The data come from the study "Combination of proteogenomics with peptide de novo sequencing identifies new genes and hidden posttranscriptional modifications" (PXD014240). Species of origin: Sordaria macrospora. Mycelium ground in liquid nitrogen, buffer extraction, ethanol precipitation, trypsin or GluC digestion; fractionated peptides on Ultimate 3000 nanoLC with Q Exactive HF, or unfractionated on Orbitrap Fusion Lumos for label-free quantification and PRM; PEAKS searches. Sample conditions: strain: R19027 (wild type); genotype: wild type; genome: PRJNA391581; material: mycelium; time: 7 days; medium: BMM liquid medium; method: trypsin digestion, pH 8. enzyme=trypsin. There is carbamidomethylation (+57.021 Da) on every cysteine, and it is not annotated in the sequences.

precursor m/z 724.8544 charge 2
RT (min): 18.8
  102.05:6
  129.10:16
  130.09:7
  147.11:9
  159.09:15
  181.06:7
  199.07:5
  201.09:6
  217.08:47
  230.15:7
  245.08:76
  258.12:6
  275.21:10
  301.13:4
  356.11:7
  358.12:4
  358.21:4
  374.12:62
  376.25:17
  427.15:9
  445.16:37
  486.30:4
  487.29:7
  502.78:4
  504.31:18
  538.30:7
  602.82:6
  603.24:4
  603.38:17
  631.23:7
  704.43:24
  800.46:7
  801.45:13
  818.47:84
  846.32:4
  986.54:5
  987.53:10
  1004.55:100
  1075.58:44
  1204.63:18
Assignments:
- y1 +K, 147.11
- y2 +K, 275.21
- y3 +T, 376.25
- y4 +Q, 504.31
- y5 +V, 603.38
- y6 +T, 704.43
- y7 +N, 818.47
- y8 +W, 1004.55
- y8(2+), 502.78
- y9 +A, 1075.58
- y9(2+), 538.30
- y10 +E, 1204.63
- y10(2+), 602.82
- b2 +DE, 245.08
- b3 +E, 374.12
- b4 +A, 445.16
- b5 +W, 631.23
- b7 +NT, 846.32
- y1-H2O, 129.10
- y1-NH3, 130.09
- y4-H2O, 486.30
- y4-NH3, 487.29
- y7-H2O, 800.46
- y7-NH3, 801.45
- y8-H2O, 986.54
- y8-NH3, 987.53
- b3-H2O, 356.11
- b4-H2O, 427.15
- a2, 217.08
- a5, 603.24
- int(EA), 201.09
- int(TK), 230.15
- int(AW), 258.12
- int(WN), 301.13
- int(QTK), 358.21
- E immonium, 102.05
- W immonium, 159.09
Call: DEEAWNTVQTKK (confident, 99%)
Precursor mass error: -0.1 ppm; Matched intensity: 98%; Bonds covered: 10 of 11; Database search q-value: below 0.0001; Protein match: Uncharacterized protein (SMACR_02812, A0A8S8ZVF3); Position in protein: 381-392; Observed mass: 1447.694 Da